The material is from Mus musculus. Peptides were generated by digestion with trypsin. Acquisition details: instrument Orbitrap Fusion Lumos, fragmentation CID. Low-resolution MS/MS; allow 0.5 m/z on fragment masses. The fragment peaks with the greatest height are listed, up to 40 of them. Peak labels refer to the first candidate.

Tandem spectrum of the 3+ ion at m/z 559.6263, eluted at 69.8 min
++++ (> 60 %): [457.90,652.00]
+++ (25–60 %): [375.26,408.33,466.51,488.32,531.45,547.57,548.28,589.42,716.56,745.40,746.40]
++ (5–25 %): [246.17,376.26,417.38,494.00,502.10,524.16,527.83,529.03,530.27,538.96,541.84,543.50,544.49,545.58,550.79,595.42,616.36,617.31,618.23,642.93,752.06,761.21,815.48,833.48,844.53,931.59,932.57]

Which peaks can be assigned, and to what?
652.00  b10^2+
745.40  y6
531.45  b8^2+
408.33  b6-18^2+
466.51  y8^2+
375.26  y3
716.56  b11^2+
488.32  y4
616.36  y5
595.42  b9^2+
417.38  b6^2+
932.57  b7
752.06  b12^2+
246.17  y2
815.48  b6-18
530.27  y9^2+
844.53  y7
833.48  b6
617.31  y5 13C
642.93  b10-18^2+
931.59  y8

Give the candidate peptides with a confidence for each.
(+229.16)-EATSQSVEQLEAR
ID confidence: 0.99

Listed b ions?
b6, b7, b8, b9, b10, b11 and b12.